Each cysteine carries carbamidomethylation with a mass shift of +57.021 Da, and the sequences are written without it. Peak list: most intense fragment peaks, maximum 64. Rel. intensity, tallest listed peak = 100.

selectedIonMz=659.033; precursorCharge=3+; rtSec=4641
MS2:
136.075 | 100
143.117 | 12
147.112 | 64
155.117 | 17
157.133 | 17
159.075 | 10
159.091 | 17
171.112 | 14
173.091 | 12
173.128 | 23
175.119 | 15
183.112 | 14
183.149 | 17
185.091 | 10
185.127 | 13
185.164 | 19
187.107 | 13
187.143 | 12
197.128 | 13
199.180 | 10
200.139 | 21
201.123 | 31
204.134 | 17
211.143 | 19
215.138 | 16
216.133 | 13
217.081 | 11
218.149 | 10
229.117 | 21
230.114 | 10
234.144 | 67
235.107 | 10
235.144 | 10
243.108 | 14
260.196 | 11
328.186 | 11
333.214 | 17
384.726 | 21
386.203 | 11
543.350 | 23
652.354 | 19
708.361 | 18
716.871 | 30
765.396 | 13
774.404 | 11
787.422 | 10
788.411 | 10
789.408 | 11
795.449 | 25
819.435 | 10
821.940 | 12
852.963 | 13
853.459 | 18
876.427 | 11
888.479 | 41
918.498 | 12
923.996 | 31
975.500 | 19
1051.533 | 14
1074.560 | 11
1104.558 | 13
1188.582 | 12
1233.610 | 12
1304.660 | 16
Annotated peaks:
  147.112 y1 +K
  234.144 y2 +S
  333.214 y3 +V
  543.350 y5 +PL
  787.422 y7 +DE
  888.479 y8 +T
  1051.533 y9 +Y
  795.449 y14^2+
  852.963 y15^2+ +D
  923.996 y17^2+ +AA
  200.139 b2 +KA
  386.203 b4 +AD
  652.354 b12^2+
  716.871 b13^2+ +E
  765.396 b14^2+ +P
  821.940 b15^2+ +L
  216.133 y2-18
  215.138 y4-17^2+
  328.186 y6-17^2+
  183.112 b2-17
  185.091 b4-17^2+
  708.361 b13-17^2+
  183.149 internal PL-28
  187.107 internal VS
  211.143 internal PL
  217.081 internal TD
  136.075 imm(Y)
  853.459 y15^2+ isotope
Potential peptides: {"KAADGR[+14.0157]VLVYTDEPLVSK": 0.80}
Observed mass: 1974.077 Da

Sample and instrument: Palaeoproteomic analysis of dental calculus from premodern commoners buried in an urban cemetery, used to identify dietary proteins and assess the accessibility of food items. Calculus from each individual was extracted separately, and EDTA and pellet fractions were analysed by LC-MS/MS alongside bone collagen stable isotope analysis. The sample: organism: Homo sapiens; material: dental calculus (archaeological). Proteins were proteolysed with trypsin. MS/MS on Q Exactive Plus, fragmentation by HCD.